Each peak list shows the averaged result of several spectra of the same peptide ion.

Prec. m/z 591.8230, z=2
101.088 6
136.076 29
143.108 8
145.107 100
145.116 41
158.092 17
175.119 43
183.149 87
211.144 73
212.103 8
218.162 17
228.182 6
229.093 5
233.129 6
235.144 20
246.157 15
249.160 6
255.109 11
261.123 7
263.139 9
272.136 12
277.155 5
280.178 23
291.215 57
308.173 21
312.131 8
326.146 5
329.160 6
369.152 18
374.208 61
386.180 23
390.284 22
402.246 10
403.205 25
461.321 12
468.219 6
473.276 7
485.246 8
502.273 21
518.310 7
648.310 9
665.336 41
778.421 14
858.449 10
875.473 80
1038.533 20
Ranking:
1) (+144.10)-YPIYVGGNR | very high, 99%
Modifications: an iTRAQ 4-plex tag on the N-terminus; Formula: C52[13C]3H83N14[15N]O14; Theoretical neutral mass: 1181.6315 Da; Share of listed intensity explained: 54%; Backbone bonds with an ion: 6 of 8; Taxon: Arabidopsis thaliana; Residues whose order the peaks leave open: G6-N8
Identified fragments: cleaved tag at 145.107; y8 at 875.473; int(PIY) at 374.208; y1 at 175.119; y6 at 665.336; immonium Y at 136.076; y4 at 403.205; y4-17 at 386.180; a1 at 280.178; y5 at 502.273; b1 at 308.173; y1-17 at 158.092; y7 at 778.421; y2-17 at 272.136; y8-17 at 858.449; y6-17 at 648.310; y5-17 at 485.246; b3 at 518.310; int(PIYV) at 473.276; y3-17 at 329.160; int(GGN) at 229.093

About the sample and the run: The biological material was derived from Arabidopsis thaliana. Tandem mass spectra were obtained by HCD.